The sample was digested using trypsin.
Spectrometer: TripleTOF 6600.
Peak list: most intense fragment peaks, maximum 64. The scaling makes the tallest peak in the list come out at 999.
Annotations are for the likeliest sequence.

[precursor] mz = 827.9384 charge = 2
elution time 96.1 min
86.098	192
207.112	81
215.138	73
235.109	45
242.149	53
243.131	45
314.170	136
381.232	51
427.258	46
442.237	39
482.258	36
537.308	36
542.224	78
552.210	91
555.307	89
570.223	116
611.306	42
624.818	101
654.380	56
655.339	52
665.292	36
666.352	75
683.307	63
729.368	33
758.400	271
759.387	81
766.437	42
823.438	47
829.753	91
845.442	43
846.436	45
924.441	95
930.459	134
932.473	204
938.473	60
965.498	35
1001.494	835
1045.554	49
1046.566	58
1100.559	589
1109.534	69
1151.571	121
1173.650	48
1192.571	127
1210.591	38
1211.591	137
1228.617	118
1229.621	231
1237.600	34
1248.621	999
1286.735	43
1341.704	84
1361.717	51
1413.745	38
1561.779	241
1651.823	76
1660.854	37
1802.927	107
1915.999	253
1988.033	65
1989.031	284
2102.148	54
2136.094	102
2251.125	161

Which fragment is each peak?
482.258 y4
611.306 y5 +E
930.459 y8 +TAF
1001.494 y9 +A
1100.559 y10 +V
1228.617 y11 +Q
1341.704 y12 +L
243.131 b2 +EL
314.170 b3 +A
427.258 b4 +L
555.307 b5 +Q
654.380 b6 +V
1210.591 y11-H2O
1211.591 y11-NH3
537.308 b5-H2O
215.138 a2
86.098 immonium L/I

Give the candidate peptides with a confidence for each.
1. ELALQVATAFETYAK: 0.98

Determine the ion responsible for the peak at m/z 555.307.
m/z: 555.307 | Ion: b5 | Description: the first 5 residues (ELALQ), charge 1+

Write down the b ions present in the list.
b2, b3, b4, b5 and b6.

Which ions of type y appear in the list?
y4, y5, y8, y9, y10, y11 and y12.